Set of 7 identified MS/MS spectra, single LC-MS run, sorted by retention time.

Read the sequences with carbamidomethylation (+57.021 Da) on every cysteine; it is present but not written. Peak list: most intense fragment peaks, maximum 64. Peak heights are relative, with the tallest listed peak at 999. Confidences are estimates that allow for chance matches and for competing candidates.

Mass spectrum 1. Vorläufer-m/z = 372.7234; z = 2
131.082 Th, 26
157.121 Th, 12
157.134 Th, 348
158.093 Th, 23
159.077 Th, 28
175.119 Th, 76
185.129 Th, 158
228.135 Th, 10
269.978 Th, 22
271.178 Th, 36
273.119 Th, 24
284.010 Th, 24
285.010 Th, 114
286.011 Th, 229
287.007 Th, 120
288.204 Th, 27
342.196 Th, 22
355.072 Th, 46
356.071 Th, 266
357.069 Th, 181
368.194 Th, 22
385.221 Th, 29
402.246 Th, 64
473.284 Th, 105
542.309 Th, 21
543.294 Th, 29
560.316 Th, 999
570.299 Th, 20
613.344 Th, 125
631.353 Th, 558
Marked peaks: y5 at 560.32; y6 at 631.35; a2 at 157.13; b2 at 185.13; y6-H2O at 613.34; y4 at 473.28; y1 at 175.12; y3 at 402.25; y2-NH3 at 271.18; y5-NH3 at 543.29; y3-NH3 at 385.22; internal-AS at 159.08; y2 at 288.20; internal-AS-CO at 131.08; internal-SAN at 273.12; y1-NH3 at 158.09; y5-H2O at 542.31; internal-NL at 228.14
ID: LASANLR, 99%
Modifications: none | Mass error: +4.4 ppm | Intensity explained: 71% | Protein's organism: Homo sapiens

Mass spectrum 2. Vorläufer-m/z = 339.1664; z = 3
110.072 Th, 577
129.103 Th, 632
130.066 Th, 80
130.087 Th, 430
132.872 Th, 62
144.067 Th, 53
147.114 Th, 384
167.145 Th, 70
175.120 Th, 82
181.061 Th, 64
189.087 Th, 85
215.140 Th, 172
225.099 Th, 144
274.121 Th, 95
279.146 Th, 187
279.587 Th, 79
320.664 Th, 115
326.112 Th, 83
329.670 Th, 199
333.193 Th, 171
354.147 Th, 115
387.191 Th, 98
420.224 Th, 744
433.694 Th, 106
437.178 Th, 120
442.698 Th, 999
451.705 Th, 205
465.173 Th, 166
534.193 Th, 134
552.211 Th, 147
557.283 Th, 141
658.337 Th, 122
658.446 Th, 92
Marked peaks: y7-H2O^2+ at 442.70; y3 at 420.22; y1-H2O at 129.10; Imm-H at 110.07; y1-NH3 at 130.09; y1 at 147.11; y7^2+ at 451.71; y5^2+ at 329.67; y4^2+ at 279.15; a2 at 215.14; y2 at 333.19; internal-HS at 225.10; y4 at 557.28; y5 at 658.34; y5-H2O^2+ at 320.66; internal-SW at 274.12
ID: LQ[Deamidated]DTHSWK, 99%
Modifications: deamidation on Q2 | Mass error: +0.3 ppm | Intensity explained: 76% | Protein's organism: Homo sapiens

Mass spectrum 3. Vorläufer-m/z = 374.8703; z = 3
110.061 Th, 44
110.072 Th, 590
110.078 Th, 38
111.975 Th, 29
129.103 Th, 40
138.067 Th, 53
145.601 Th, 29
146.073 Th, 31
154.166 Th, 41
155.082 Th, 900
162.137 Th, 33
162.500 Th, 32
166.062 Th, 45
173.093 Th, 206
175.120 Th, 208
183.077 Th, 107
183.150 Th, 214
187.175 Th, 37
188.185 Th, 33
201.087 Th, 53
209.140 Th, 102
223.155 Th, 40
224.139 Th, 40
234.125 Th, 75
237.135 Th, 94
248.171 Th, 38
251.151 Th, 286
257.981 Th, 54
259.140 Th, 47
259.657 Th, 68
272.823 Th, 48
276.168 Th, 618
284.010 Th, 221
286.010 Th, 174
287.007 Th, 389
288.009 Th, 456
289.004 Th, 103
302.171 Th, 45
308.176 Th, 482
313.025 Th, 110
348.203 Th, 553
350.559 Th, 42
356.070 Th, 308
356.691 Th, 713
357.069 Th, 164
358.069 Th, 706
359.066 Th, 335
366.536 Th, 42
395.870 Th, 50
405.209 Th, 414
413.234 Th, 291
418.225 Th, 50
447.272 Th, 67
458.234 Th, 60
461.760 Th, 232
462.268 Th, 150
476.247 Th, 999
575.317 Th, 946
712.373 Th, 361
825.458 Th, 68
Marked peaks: y4 at 476.25; y5 at 575.32; y6^2+ at 356.69; y2 at 276.17; Imm-H at 110.07; internal-PLH at 348.20; y8^3+ at 308.18; y3 at 405.21; y6 at 712.37; y7^2+ at 413.23; internal-LH at 251.15; y8^2+ at 461.76; y1 at 175.12; a2 at 173.09; b2-H2O at 183.08; internal-HV-CO at 209.14; internal-HV at 237.14; y7 at 825.46; internal-PLHV at 447.27; y4-H2O at 458.23; b2 at 201.09; y2-NH3 at 259.14; internal-LH-CO at 223.16
ID: EAPLHVAQ[Deamidated]TR, 99%
Modifications: deamidation on Q8 | Mass error: +5.5 ppm | Intensity explained: 59% | Protein's organism: Homo sapiens

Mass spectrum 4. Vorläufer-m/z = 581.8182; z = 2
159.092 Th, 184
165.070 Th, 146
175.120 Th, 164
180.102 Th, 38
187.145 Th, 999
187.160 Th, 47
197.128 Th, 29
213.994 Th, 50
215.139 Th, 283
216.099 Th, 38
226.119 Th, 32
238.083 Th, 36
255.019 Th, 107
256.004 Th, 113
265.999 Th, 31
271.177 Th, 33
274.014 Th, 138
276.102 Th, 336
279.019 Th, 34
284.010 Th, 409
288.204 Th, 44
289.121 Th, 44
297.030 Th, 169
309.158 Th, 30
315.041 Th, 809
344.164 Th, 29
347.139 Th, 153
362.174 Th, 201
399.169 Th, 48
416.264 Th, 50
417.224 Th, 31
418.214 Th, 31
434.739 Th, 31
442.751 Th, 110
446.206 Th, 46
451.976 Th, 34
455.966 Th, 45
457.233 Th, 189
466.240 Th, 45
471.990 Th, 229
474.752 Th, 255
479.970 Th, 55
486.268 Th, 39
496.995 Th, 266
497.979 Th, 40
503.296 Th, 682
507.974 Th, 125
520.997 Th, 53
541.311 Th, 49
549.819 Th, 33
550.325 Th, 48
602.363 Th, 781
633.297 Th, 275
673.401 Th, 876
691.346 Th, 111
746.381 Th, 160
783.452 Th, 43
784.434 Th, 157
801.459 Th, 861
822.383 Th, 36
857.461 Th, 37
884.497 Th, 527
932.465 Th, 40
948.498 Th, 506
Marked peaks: a2 at 187.15; y6 at 673.40; y7 at 801.46; y5 at 602.36; y4 at 503.30; y8-CH4SO at 884.50; y8 at 948.50; internal-M[Oxidation]Q at 276.10; b2 at 215.14; y8^2+ at 474.75; b3 at 362.17; y1 at 175.12; y7-NH3 at 784.43; internal-M[Oxidation]QA at 347.14; y8-CH4SO^2+ at 442.75; y3 at 416.26; internal-M[Oxidation]QAV at 446.21; y8-NH3^2+ at 466.24; y2 at 288.20; y7-H2O at 783.45; y4-NH3 at 486.27; internal-SQ at 216.10; precursor-CH4SO^2+ at 549.82; y2-NH3 at 271.18; b3-H2O at 344.16; b2-H2O at 197.13
ID: TIM[Oxidation]QAVSQIR, 99%
Modifications: oxidation on M3 | Mass error: +3.7 ppm | Intensity explained: 63% | Protein's organism: Homo sapiens

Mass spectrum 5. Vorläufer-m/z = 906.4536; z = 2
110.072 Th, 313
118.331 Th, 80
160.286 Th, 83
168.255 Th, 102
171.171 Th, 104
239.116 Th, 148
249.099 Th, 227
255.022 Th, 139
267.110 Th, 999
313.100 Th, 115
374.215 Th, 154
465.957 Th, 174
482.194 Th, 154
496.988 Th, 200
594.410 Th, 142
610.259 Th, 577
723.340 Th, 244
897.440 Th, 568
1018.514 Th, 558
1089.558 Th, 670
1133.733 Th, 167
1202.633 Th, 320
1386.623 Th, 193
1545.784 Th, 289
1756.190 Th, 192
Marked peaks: b2 at 267.11; y10 at 1089.56; b5 at 610.26; precursor-H2O^2+ at 897.44; y9 at 1018.51; y11 at 1202.63; Imm-H at 110.07; y14 at 1545.78; b6 at 723.34; b2-H2O at 249.10; b4 at 482.19; y3 at 374.22; a2 at 239.12
ID: HESQQLATETQ[Deamidated]ALAQR, 85%
Modifications: deamidation on Q11 | Mass error: +6.4 ppm | Intensity explained: 76% | Protein's organism: Homo sapiens

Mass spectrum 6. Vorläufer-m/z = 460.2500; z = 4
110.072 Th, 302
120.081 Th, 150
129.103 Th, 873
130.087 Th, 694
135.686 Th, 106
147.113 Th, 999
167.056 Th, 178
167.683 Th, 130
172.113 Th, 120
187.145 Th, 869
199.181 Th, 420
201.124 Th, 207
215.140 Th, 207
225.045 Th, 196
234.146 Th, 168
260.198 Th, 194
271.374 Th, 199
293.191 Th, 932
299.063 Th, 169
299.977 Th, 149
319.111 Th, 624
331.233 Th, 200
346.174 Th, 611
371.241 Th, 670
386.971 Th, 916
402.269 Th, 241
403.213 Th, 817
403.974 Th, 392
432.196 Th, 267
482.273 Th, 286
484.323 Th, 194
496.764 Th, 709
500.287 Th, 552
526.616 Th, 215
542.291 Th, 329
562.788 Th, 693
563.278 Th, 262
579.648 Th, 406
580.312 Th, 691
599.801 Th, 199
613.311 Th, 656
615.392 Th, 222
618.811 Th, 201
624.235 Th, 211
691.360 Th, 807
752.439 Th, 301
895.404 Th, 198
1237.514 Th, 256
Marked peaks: y1 at 147.11; y1-H2O at 129.10; a2 at 187.15; y9-NH3^2+ at 496.76; y1-NH3 at 130.09; y10^2+ at 562.79; b3 at 371.24; y11^2+ at 613.31; b4 at 500.29; y15^3+ at 579.65; Imm-H at 110.07; y7 at 752.44; b4-H2O at 482.27; y4 at 402.27; y6 at 615.39; b2 at 215.14; y3 at 331.23; y2 at 260.20
ID: TLREITDQEHNVAALK, 99%
Modifications: none | Mass error: +0.8 ppm | Intensity explained: 47% | Protein's organism: Homo sapiens

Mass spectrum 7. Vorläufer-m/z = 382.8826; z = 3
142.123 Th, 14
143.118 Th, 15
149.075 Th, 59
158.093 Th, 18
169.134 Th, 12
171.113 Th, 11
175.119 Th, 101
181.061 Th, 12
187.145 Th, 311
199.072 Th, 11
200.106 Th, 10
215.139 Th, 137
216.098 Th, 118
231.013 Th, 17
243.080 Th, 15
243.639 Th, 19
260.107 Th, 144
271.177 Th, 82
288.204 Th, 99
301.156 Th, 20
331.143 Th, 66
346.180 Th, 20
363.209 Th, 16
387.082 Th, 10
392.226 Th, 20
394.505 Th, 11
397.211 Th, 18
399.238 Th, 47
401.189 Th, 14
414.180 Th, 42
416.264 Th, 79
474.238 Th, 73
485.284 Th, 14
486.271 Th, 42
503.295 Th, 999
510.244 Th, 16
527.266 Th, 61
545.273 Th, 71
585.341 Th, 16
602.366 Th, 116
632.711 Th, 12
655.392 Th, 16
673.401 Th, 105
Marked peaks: y4 at 503.30; a2 at 187.15; internal-MQ at 260.11; b2 at 215.14; internal-SQ at 216.10; y5 at 602.37; y6 at 673.40; y1 at 175.12; y2 at 288.20; y2-NH3 at 271.18; y3 at 416.26; b4 at 474.24; b5 at 545.27; internal-MQA at 331.14; b5-H2O at 527.27; y3-NH3 at 399.24; y4-NH3 at 486.27; y7-H2O^2+ at 392.23; b3 at 346.18; y4-NH3^2+ at 243.64; y1-NH3 at 158.09; y6-H2O at 655.39; y5-NH3 at 585.34; internal-AV-CO at 143.12; y4-H2O at 485.28; internal-AV at 171.11
ID: TIMQAVSQIR, 99%
Modifications: none | Mass error: +2.9 ppm | Intensity explained: 90% | Protein's organism: Homo sapiens

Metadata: The sample comes from Homo sapiens. Enzymatic digestion was performed using trypsin. The technique used to fragment the peptides was HCD.